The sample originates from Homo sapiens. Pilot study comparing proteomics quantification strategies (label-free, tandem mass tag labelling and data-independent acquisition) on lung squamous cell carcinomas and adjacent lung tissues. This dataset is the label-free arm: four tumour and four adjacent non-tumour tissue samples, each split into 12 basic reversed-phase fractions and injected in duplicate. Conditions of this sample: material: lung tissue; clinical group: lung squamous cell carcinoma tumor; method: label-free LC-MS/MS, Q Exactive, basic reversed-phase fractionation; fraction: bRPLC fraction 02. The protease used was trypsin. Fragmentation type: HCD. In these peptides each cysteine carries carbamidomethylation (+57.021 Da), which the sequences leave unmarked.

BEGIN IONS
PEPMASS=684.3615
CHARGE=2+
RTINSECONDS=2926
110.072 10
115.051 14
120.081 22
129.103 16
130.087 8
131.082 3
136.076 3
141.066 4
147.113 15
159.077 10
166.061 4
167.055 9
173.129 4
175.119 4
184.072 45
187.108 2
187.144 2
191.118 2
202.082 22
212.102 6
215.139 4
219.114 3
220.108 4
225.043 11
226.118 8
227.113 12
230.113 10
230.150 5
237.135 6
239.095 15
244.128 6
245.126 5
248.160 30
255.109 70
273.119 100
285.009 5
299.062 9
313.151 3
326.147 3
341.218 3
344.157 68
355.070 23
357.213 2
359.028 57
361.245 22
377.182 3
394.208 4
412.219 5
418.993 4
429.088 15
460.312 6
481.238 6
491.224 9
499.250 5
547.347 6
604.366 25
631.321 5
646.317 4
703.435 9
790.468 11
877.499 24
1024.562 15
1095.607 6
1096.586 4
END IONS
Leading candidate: (+43.01)-ASAAFSSVGSVITK
P(correct): 0.99
Calculated mass: 1366.7092 Da
Intensity explained: 73%
Source protein: Tumor protein D52 (TPD52, P55327)
Residues: 150-163
Organism: Homo sapiens
Neutral mass: 1366.708 Da
Annotation: 115.051 is b(1), 120.081 is immonium F, 129.103 is y(1)-H2O, 130.087 is y(1)-NH3, 131.082 is internal SA-CO, 141.066 is internal SA-H2O, 147.113 is y(1), 159.077 is internal SA, 184.072 is b(2)-H2O, 187.108 is internal SV, 187.144 is internal IT-CO, 191.118 is internal AF-CO, 202.082 is b(2), 212.102 is internal SAA-H2O, 215.139 is internal IT, 219.114 is internal AF, 226.118 is internal SVG-H2O, 230.113 is internal SAA, 230.150 is y(2)-H2O, 244.128 is internal SVG, 245.126 is a(3), 248.160 is y(2), 255.109 is b(3)-H2O, 273.119 is b(3), 326.147 is b(4)-H2O, 344.157 is b(4), 357.213 is internal GSVI, 361.245 is y(3), 377.182 is internal SAAF, 460.312 is y(4), 491.224 is b(5), 547.347 is y(5), 604.366 is y(6), 703.435 is y(7), 790.468 is y(8), 877.499 is y(9), 1024.562 is y(10), 1095.607 is y(11)